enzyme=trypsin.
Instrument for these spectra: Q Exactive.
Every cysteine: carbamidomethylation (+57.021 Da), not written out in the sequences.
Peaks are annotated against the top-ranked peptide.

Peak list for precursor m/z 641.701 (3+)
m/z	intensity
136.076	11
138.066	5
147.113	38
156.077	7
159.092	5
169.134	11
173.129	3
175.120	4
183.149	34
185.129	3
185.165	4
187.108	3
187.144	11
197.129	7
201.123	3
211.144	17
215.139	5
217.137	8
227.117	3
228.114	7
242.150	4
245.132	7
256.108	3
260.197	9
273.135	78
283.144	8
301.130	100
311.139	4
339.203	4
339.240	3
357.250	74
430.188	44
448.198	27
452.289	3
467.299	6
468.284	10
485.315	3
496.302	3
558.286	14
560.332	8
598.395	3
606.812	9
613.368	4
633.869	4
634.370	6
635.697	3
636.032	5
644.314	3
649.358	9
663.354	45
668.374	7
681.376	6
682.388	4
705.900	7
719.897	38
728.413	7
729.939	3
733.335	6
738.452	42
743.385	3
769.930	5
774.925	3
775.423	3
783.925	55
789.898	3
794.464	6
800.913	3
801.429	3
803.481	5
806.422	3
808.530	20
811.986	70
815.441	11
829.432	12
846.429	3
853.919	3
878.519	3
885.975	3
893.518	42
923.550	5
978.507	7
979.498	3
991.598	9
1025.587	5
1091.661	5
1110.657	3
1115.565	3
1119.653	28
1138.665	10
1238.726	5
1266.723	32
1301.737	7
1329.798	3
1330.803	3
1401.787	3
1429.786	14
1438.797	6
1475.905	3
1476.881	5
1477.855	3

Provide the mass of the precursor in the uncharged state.
Using (m/z − 1.00728) × 3, the mass is 1922.081 Da.

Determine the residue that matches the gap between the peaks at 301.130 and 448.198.
The distance between the peaks is 147.068, which fits the residue mass of phenylalanine (F), 147.068.

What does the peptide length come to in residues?
Its length is 16 residues.

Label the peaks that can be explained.
y1 (147.113), y2 (260.197), y3 (357.250), y5 (598.395), y7 (808.530), y8 (923.550), y13 (1475.905), y13²⁺ (738.452), y14²⁺ (811.986), y15²⁺ (893.518), b2 (301.130), b3 (448.198), b5 (644.314), b9 (1115.565), b9²⁺ (558.286), b10²⁺ (606.812), b11²⁺ (663.354), b12 (1438.797), b12²⁺ (719.897), b13²⁺ (783.925), y3-H2O (339.240), y4-H2O (467.299), y4-NH3 (468.284), y13-NH3²⁺ (729.939), b3-H2O (430.188), b13-H2O²⁺ (774.925), precursor-H2O³⁺ (635.697), internal PV-CO (169.134), internal SL-CO (173.129), internal PL-CO (183.149), internal VS (187.108), internal PV (197.129), internal SL (201.123), internal PL (211.144), internal FP-CO (217.137), internal LQ (242.150), internal FP (245.132), internal YF-CO (283.144), internal YF (311.139), internal LQP (339.203), internal PLLQ (452.289), internal PVSLRD (668.374), imm Y (136.076), precursor-H2O³⁺ M+1 (636.032), b13-H2O²⁺ M+1 (775.423)

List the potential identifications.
{"HYFPVSLRDPLLQPIK": 0.99}

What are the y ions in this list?
y1, y2, y3, y5, y7, y8, y13, y14 and y15.

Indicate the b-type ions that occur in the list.
b2, b3, b5, b9, b10, b11, b12 and b13.